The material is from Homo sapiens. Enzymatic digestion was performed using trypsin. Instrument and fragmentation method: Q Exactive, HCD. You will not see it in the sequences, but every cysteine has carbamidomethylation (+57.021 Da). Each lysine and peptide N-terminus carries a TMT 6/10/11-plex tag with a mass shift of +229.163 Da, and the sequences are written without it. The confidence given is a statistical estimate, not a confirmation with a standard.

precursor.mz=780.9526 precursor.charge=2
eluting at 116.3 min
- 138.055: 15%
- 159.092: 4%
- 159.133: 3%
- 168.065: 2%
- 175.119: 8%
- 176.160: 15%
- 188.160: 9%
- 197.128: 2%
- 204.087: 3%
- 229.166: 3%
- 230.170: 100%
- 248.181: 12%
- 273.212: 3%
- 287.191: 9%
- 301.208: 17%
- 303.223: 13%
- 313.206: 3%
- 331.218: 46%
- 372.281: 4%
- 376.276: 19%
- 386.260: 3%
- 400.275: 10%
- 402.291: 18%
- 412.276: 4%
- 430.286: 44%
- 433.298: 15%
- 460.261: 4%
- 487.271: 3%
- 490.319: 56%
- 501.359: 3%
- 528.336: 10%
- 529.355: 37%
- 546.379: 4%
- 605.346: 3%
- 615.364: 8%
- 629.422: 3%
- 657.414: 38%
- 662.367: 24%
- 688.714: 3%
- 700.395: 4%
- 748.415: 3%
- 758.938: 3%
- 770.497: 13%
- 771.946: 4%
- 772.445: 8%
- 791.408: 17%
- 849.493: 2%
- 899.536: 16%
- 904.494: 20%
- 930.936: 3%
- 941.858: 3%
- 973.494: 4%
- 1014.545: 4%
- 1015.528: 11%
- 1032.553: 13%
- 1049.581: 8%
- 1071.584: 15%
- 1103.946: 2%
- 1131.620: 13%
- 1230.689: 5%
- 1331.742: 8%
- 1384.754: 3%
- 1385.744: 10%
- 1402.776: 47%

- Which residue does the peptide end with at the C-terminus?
  K = lysine.

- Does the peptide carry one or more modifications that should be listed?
  Negative.

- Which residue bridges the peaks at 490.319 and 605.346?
  Peak-to-peak difference 115.027; matches aspartate (D), residue mass 115.027.

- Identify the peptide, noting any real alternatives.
  TVVQLEGDNK
Probability: 99%
Close rivals: -

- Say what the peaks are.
  230.170	cleaved tag
303.223	a1
331.218	b1
376.276	y1
402.291	a2
412.276	b2-H2O
430.286	b2
490.319	y2
501.359	a3
529.355	b3
605.346	y3
629.422	a4
657.414	b4
662.367	y4
770.497	b5
771.946	precursor-H2O^2
772.445	precursor-NH3^2
791.408	y5
899.536	b6
904.494	y6
1014.545	y7-H2O
1015.528	y7-NH3
1032.553	y7
1071.584	b8
1131.620	y8
1230.689	y9

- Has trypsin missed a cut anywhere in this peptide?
  No.

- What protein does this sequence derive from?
  Fatty acid-binding protein, liver (FABP1, P07148), residues 81 to 90; the same sequence is also encoded elsewhere (other genes: 1).